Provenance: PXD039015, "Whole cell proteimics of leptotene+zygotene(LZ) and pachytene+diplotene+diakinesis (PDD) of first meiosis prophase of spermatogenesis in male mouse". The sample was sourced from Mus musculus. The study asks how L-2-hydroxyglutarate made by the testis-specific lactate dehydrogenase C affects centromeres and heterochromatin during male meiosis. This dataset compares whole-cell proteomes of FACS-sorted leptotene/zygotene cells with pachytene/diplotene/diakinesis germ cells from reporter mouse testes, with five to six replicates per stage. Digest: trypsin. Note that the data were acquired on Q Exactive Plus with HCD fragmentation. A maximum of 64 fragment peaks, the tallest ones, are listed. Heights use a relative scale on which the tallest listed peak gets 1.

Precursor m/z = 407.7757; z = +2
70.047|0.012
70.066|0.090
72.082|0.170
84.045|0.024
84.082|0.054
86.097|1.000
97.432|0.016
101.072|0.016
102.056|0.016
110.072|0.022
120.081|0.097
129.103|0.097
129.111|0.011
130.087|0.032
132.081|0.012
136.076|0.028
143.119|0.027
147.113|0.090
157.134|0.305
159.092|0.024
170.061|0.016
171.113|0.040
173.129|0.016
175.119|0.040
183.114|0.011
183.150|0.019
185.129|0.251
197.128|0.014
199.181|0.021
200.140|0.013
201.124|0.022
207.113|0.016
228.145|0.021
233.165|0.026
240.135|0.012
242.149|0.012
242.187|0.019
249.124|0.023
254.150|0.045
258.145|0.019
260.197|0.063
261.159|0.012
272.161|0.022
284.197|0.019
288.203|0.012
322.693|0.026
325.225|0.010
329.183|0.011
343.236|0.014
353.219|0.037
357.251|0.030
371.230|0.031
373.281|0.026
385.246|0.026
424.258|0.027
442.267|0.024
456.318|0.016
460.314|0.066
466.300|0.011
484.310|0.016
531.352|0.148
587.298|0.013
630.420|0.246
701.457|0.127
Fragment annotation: 147.113 [y1] | 260.197 [y2] | 373.281 [y3] | 460.314 [y4] | 531.352 [y5] | 630.420 [y6] | 701.457 [y7] | 185.129 [b2] | 284.197 [b3] | 442.267 [b5] | 129.103 [y1-H2O] | 130.087 [y1-NH3] | 242.187 [y2-H2O] | 424.258 [b5-H2O] | 157.134 [a2] | 143.119 [int AV-CO] | 171.113 [int AV] | 173.129 [int SL-CO] | 183.114 [int SL-H2O] | 201.124 [int SL] | 240.135 [int VAS-H2O] | 242.149 [int AVA] | 254.150 [int ASL-H2O] | 258.145 [int VAS] | 272.161 [int ASL] | 329.183 [int AVAS] | 371.230 [int VASL] | 385.246 [int ASLL] | 72.082 [V immonium] | 84.082 [K-NH3 immonium] | 86.097 [L/I immonium]
Peptide: LAVASLLK
Certainty: 0.99
Modifications: none
Formula: C38H71N9O10
Matched intensity: 80%
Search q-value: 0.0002
Observed mass: 813.537 Da
Stretches of unproven order: none